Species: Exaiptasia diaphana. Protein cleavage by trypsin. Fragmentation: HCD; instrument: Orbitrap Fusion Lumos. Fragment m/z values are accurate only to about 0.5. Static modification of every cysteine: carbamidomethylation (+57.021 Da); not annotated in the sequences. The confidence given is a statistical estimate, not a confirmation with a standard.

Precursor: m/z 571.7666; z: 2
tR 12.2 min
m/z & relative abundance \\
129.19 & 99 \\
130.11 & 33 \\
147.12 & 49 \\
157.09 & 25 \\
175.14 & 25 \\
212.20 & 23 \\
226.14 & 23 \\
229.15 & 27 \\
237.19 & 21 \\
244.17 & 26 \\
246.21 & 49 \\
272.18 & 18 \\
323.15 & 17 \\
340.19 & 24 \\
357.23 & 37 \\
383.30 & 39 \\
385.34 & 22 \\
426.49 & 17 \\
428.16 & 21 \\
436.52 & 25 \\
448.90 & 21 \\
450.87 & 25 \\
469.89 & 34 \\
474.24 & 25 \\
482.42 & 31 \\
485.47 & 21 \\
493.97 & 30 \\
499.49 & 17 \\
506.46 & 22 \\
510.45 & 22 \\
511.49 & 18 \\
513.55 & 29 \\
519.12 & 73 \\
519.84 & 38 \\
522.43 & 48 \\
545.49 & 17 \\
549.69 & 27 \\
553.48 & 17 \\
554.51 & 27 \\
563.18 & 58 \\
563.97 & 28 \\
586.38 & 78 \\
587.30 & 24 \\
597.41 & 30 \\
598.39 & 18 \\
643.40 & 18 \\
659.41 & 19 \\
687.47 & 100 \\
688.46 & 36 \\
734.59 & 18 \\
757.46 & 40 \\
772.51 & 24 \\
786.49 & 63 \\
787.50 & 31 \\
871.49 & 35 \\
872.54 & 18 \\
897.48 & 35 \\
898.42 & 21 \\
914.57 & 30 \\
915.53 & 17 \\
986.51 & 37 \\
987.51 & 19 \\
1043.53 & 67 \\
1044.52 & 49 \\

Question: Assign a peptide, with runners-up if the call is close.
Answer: VGDNCDVHVK (very strong, 99%)

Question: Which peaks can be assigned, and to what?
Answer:
129.19 a(2)
147.12 y(1)
157.09 b(2)
244.17 a(3)
246.21 y(2)
272.18 b(3)
383.30 y(3)
436.52 y(7) 2+
482.42 y(4)
493.97 y(8) 2+
522.43 y(9) 2+
563.18 parent-H2O 2+
597.41 y(5)
757.46 y(6)
871.49 y(7)
872.54 y(7) M+1
897.48 b(8)
898.42 b(8) M+1
986.51 y(8)
987.51 y(8) M+1
1043.53 y(9)
1044.52 y(9) M+1

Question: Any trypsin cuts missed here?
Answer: There are none.